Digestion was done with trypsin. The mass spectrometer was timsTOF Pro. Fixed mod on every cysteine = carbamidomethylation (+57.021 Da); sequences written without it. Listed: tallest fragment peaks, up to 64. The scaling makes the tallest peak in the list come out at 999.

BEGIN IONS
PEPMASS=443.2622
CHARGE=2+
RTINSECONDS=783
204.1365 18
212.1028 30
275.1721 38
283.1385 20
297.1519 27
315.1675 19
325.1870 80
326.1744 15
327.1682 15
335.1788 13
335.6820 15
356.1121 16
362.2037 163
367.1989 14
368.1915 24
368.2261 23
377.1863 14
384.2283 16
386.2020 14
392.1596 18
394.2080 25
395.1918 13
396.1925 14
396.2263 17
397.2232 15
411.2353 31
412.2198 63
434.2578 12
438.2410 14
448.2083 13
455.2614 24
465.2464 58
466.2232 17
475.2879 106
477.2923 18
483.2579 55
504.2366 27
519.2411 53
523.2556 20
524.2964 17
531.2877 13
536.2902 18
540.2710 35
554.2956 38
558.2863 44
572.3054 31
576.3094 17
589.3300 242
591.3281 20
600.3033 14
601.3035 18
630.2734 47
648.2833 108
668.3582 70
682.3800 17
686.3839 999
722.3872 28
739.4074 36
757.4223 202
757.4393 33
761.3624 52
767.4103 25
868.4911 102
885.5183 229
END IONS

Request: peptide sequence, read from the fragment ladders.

The precursor m/z of 443.2622 at charge 2+ translates to a neutral mass of 884.510 Da.

Take water plus a proton (19.018) as the start and read the y series from the C-terminus:
y2 204.1365: +185.1187 = a mass that would fit G + K
y3 275.1721: +71.0356 = A
y4 362.2037: +87.0316 = S
y5 475.2879: +113.0842 = L/I
y6 589.3300: +114.0421 = N
y7 686.3839: +97.0539 = P
y8 757.4223: +71.0384 = A
From the final y ion to the whole peptide (MH+): 128.09 = K

b ladder as read from the N-terminus, with a proton (1.007) as the base:
b 411.2353: +410.2280 = residues not identified by this step
b 739.4074: +328.1721 = residues not identified by this step
Remaining mass between the last b ion and MH+ - H2O: 128.10 = K

The complement of y 204.1365 lies 57.02 from b 739.4074: G

The matched peptide reads KAPNLSAGK and has a calculated mass of 884.508 Da. Caveat: nothing in these steps tells L from I.

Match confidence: confident
Annotated peaks: 204.1365 is y2, 212.1028 is internal PN, 275.1721 is y3, 283.1385 is internal APN, 315.1675 is internal NLS, 325.1870 is internal PNL, 335.1788 is y7-NH3²⁺, 362.2037 is y4, 386.2020 is internal NLSA, 394.2080 is b4-NH3, 396.2263 is internal APNL, 411.2353 is b4, 412.2198 is internal PNLS, 434.2578 is precursor-H2O²⁺, 475.2879 is y5, 483.2579 is internal PNLSA, 572.3054 is y6-NH3, 589.3300 is y6, 686.3839 is y7, 722.3872 is b8-NH3, 739.4074 is b8, 757.4223 is y8, 885.5183 is precursor